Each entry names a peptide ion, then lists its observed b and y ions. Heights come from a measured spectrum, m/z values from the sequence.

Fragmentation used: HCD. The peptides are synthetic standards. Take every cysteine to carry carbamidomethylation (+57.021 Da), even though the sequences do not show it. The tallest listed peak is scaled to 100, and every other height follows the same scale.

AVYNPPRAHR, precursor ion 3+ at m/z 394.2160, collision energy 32
171.11 (int. 9) b2;
175.12 (int. 34) y1;
318.69 (int. 2) y5²⁺;
367.21 (int. 35) y6²⁺;
383.21 (int. 3) y3;
424.24 (int. 17) y7²⁺;
505.77 (int. 100) y8²⁺;
555.30 (int. 14) y9²⁺;
636.37 (int. 2) y5;
733.42 (int. 5) y6

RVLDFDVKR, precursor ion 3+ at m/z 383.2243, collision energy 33
175.12 (int. 33) y1;
201.64 (int. 25) y3²⁺;
256.18 (int. 20) b2;
259.16 (int. 4) y4²⁺;
303.21 (int. 52) y2;
332.69 (int. 8) y5²⁺;
369.26 (int. 20) b3;
402.28 (int. 40) y3;
484.29 (int. 100) b4;
517.31 (int. 43) y4;
631.36 (int. 10) b5;
664.38 (int. 7) y5;
746.38 (int. 23) b6;
779.40 (int. 4) y6

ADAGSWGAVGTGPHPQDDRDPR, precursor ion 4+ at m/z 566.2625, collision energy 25
175.12 (int. 2) y1;
187.07 (int. 16) b2;
258.11 (int. 8) b3;
272.17 (int. 100) y2;
315.13 (int. 4) b4;
329.67 (int. 7) y5²⁺;
402.16 (int. 5) b5;
483.23 (int. 6) y13³⁺;
499.74 (int. 1) y8²⁺;
516.25 (int. 6) y14³⁺;
539.93 (int. 4) y15³⁺;
558.94 (int. 23) y16³⁺;
588.24 (int. 2) b6;
616.79 (int. 3) y10²⁺;
620.96 (int. 18) y17³⁺;
645.30 (int. 6) y11²⁺;
649.97 (int. 7) y18³⁺;
664.29 (int. 3) b20³⁺;
668.98 (int. 8) y19³⁺;
692.66 (int. 6) y20³⁺;
695.83 (int. 4) y12²⁺;
724.34 (int. 28) y13²⁺;
731.00 (int. 2) y21³⁺;
773.87 (int. 13) y14²⁺;
809.39 (int. 7) y15²⁺;
837.90 (int. 20) y16²⁺

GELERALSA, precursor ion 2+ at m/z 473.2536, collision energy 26
177.09 (int. 88) y2;
187.07 (int. 48) b2;
290.17 (int. 2) y3;
300.16 (int. 8) b3;
328.67 (int. 3) b6²⁺;
380.22 (int. 22) y7²⁺;
385.21 (int. 4) b7²⁺;
428.73 (int. 7) b8²⁺;
517.31 (int. 18) y5;
585.30 (int. 10) b5;
646.35 (int. 54) y6;
656.34 (int. 27) b6;
759.44 (int. 100) y7;
769.42 (int. 94) b7;
856.45 (int. 20) b8